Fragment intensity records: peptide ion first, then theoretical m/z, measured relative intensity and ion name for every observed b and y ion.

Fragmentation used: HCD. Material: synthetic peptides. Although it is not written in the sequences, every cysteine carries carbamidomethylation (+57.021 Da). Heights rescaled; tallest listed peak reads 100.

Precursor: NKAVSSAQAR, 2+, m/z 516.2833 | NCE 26
(175.119, 2%) "y1"
(243.145, 38%) "b2"
(246.156, 1%) "y2"
(314.182, 37%) "b3"
(374.215, 2%) "y3"
(413.251, 29%) "b4"
(445.252, 4%) "y4"
(459.262, 19%) "y9 2+"
(500.283, 4%) "b5"
(532.284, 11%) "y5"
(587.315, 2%) "b6"
(619.316, 63%) "y6"
(658.352, 1%) "b7"
(718.384, 75%) "y7"
(786.410, 1%) "b8"
(789.421, 100%) "y8"
(857.448, 1%) "b9"

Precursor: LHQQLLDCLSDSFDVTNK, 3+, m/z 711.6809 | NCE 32
(147.113, 8%) "y1"
(251.150, 26%) "b2"
(254.137, 1%) "b4 2+"
(261.156, 25%) "y2"
(310.679, 7%) "b5 2+"
(362.203, 57%) "y3"
(367.221, 8%) "b6 2+"
(379.209, 21%) "b3"
(424.735, 16%) "b7 2+"
(461.272, 26%) "y4"
(463.217, 2%) "y8 2+"
(504.750, 7%) "b8 2+"
(507.267, 42%) "b4"
(561.292, 1%) "b9 2+"
(576.299, 31%) "y5"
(604.808, 3%) "b10 2+"
(620.352, 73%) "b5"
(705.838, 1%) "b12 2+"
(723.367, 28%) "y6"
(733.436, 41%) "b6"
(810.399, 44%) "y7"
(848.462, 42%) "b7"
(925.426, 44%) "y8"
(1008.493, 43%) "b8"
(1010.476, 4%) "y17 2+"
(1012.458, 100%) "y9"
(1121.577, 7%) "b9"
(1125.542, 15%) "y10"
(1208.609, 2%) "b10"
(1285.573, 5%) "y11"
(1400.600, 5%) "y12"

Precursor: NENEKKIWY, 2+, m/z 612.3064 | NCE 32
(182.081, 57%) "y1"
(244.093, 100%) "b2"
(358.136, 22%) "b3"
(368.160, 83%) "y2"
(372.188, 13%) "b6 2+"
(428.730, 5%) "b7 2+"
(433.742, 5%) "y6 2+"
(481.245, 7%) "y3"
(487.178, 32%) "b4"
(490.764, 50%) "y7 2+"
(521.769, 49%) "b8 2+"
(555.285, 31%) "y8 2+"
(609.340, 30%) "y4"
(615.273, 10%) "b5"
(737.434, 34%) "y5"
(743.368, 55%) "b6"
(856.452, 91%) "b7"
(866.477, 19%) "y6"
(980.520, 35%) "y7"
(1042.532, 8%) "b8"
(1109.563, 3%) "y8"

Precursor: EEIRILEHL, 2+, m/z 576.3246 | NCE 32
(132.102, 2%) "y1"
(259.092, 4%) "b2"
(269.161, 29%) "y2"
(390.740, 2%) "y6 2+"
(398.203, 5%) "y3"
(442.248, 1%) "b7 2+"
(447.282, 10%) "y7 2+"
(510.777, 29%) "b8 2+"
(511.287, 14%) "y4"
(511.803, 3%) "y8 2+"
(528.278, 6%) "b4"
(641.362, 4%) "b5"
(754.446, 16%) "b6"
(780.473, 2%) "y6"
(883.488, 100%) "b7"
(893.557, 3%) "y7"
(1020.547, 7%) "b8"
(1022.599, 1%) "y8"

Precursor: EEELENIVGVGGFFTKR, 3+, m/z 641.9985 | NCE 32
(175.119, 24%) "y1"
(259.092, 27%) "b2"
(303.214, 3%) "y2"
(349.703, 2%) "y5 2+"
(388.135, 12%) "b3"
(404.262, 9%) "y3"
(406.724, 32%) "y7 2+"
(456.259, 17%) "y8 2+"
(484.769, 66%) "y9 2+"
(534.303, 86%) "y10 2+"
(551.330, 11%) "y4"
(590.846, 29%) "y11 2+"
(630.262, 4%) "b5"
(647.867, 69%) "y12 2+"
(698.398, 4%) "y5"
(712.388, 89%) "y13 2+"
(744.305, 6%) "b6"
(755.420, 19%) "y6"
(768.930, 41%) "y14 2+"
(812.441, 100%) "y7"
(833.452, 36%) "y15 2+"
(897.973, 8%) "y16 2+"
(911.510, 18%) "y8"
(968.531, 97%) "y9"
(1067.600, 46%) "y10"
(1180.684, 3%) "y11"
(1294.727, 3%) "y12"

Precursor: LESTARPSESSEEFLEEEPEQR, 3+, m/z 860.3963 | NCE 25
(175.119, 4%) "y1"
(243.134, 14%) "b2"
(303.178, 4%) "y2"
(515.246, 10%) "y8 2+"
(529.273, 100%) "y4"
(588.780, 5%) "y9 2+"
(637.797, 15%) "b12 2+"
(658.315, 55%) "y5"
(702.318, 62%) "b13 2+"
(775.852, 87%) "b14 2+"
(787.358, 72%) "y6"
(832.394, 67%) "b15 2+"
(896.915, 49%) "b16 2+"
(916.401, 96%) "y7"
(961.419, 39%) "y16 2+"
(961.437, 39%) "b17 2+"
(971.479, 4%) "b9"
(1025.958, 35%) "b18 2+"
(1029.485, 43%) "y8"
(1058.511, 4%) "b10"
(1145.543, 5%) "b11"
(1169.027, 22%) "y20 2+"
(1176.553, 20%) "y9"
(1274.586, 13%) "b12"
(1305.596, 5%) "y10"
(1403.629, 19%) "b13"
(1550.697, 13%) "b14"

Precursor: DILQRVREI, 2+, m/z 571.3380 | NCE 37
(132.102, 9%) "y1"
(229.118, 52%) "b2"
(342.202, 8%) "b3"
(400.741, 12%) "y6 2+"
(417.246, 6%) "y3"
(441.269, 17%) "b7 2+"
(457.283, 91%) "y7 2+"
(505.791, 6%) "b8 2+"
(513.825, 100%) "y8 2+"
(516.314, 22%) "y4"
(626.362, 12%) "b5"
(800.474, 7%) "y6"

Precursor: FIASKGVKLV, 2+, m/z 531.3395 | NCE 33
(118.086, 6%) "y1"
(231.170, 22%) "y2"
(261.160, 55%) "b2"
(322.229, 2%) "y6 2+"
(332.197, 11%) "b3"
(359.265, 17%) "y3"
(365.745, 4%) "y7 2+"
(401.263, 19%) "y8 2+"
(416.258, 2%) "b8 2+"
(419.229, 4%) "b4"
(457.805, 11%) "y9 2+"
(472.800, 13%) "b9 2+"
(515.355, 12%) "y5"
(547.324, 2%) "b5"
(604.345, 6%) "b6"
(643.450, 13%) "y6"
(703.414, 16%) "b7"
(730.482, 24%) "y7"
(801.519, 100%) "y8"
(831.509, 10%) "b8"
(914.603, 8%) "y9"
(944.593, 1%) "b9"

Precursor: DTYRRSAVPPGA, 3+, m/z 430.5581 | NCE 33
(147.076, 1%) "y2"
(217.082, 1%) "b2"
(244.129, 5%) "y3"
(341.182, 3%) "y4"
(346.677, 1%) "b5 2+"
(390.193, 1%) "b6 2+"
(425.712, 17%) "b7 2+"
(475.246, 100%) "b8 2+"
(511.287, 1%) "y6"
(523.773, 8%) "b9 2+"
(572.299, 2%) "b10 2+"
(587.820, 1%) "y11 2+"
(600.810, 13%) "b11 2+"
(850.417, 1%) "b7"
(949.485, 1%) "b8"

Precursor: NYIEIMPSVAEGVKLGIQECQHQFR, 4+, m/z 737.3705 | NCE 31
(175.119, 33%) "y1"
(278.114, 55%) "b2"
(322.187, 8%) "y2"
(391.198, 38%) "b3"
(520.240, 17%) "b4"
(587.305, 8%) "y4"
(633.324, 8%) "b5"
(708.346, 11%) "y11 2+"
(715.363, 15%) "y5"
(728.372, 100%) "y19 3+"
(772.053, 14%) "y20 3+"
(772.394, 28%) "y12 2+"
(821.928, 10%) "y13 2+"
(850.438, 27%) "y14 2+"
(890.456, 8%) "y23 3+"
(914.960, 15%) "y15 2+"
(950.478, 34%) "y16 2+"
(972.019, 8%) "b18 2+"
(1000.013, 18%) "y17 2+"
(1043.529, 29%) "y18 2+"
(1092.055, 89%) "y19 2+"
(1157.575, 18%) "y20 2+"
(1302.601, 15%) "y10"

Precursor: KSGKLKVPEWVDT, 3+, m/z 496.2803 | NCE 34
(120.066, 100%) "y1"
(216.134, 4%) "b2"
(235.092, 74%) "y2"
(273.156, 5%) "b3"
(321.719, 3%) "b6 2+"
(334.161, 1%) "y3"
(371.253, 7%) "b7 2+"
(401.251, 12%) "b4"
(419.779, 4%) "b8 2+"
(484.300, 27%) "b9 2+"
(514.335, 13%) "b5"
(577.340, 54%) "b10 2+"
(626.874, 12%) "b11 2+"
(642.430, 9%) "b6"
(684.388, 10%) "b12 2+"
(741.498, 28%) "b7"
(838.551, 2%) "b8"
(967.594, 7%) "b9"
(1153.673, 3%) "b10"

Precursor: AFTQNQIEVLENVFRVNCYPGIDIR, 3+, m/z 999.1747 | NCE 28
(175.119, 5%) "y1"
(219.113, 2%) "b2"
(288.203, 76%) "y2"
(320.160, 20%) "b3"
(335.698, 2%) "y6 2+"
(403.230, 2%) "y3"
(448.219, 14%) "b4"
(562.262, 15%) "b5"
(573.336, 1%) "y5"
(670.388, 13%) "y6"
(681.851, 10%) "y11 2+"
(690.321, 15%) "b6"
(755.385, 11%) "y12 2+"
(803.405, 9%) "b7"
(804.919, 5%) "y13 2+"
(833.452, 4%) "y7"
(861.941, 17%) "y14 2+"
(895.465, 1%) "b15 2+"
(926.462, 27%) "y15 2+"
(932.447, 4%) "b8"
(983.004, 45%) "y16 2+"
(993.482, 15%) "y8"
(1031.516, 4%) "b9"
(1032.538, 34%) "y17 2+"
(1097.060, 100%) "y18 2+"
(1107.525, 4%) "y9"
(1144.600, 2%) "b10"
(1153.602, 71%) "y19 2+"
(1206.594, 3%) "y10"
(1217.631, 33%) "y20 2+"
(1274.652, 74%) "y21 2+"
(1338.682, 19%) "y22 2+"

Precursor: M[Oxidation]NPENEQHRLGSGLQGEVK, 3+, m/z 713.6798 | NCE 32
(147.113, 12%) "y1"
(246.181, 18%) "y2"
(262.086, 26%) "b2"
(359.138, 2%) "b3"
(432.245, 7%) "y4"
(560.304, 4%) "y5"
(572.328, 3%) "y11 2+"
(640.857, 7%) "y12 2+"
(704.886, 7%) "y13 2+"
(730.409, 2%) "y7"
(769.408, 9%) "y14 2+"
(826.429, 21%) "y15 2+"
(874.463, 6%) "y9"
(882.908, 4%) "b16 2+"
(890.950, 15%) "y16 2+"
(939.477, 100%) "y17 2+"
(947.429, 7%) "b17 2+"
(996.498, 6%) "y18 2+"
(1143.648, 2%) "y11"
(1280.707, 2%) "y12"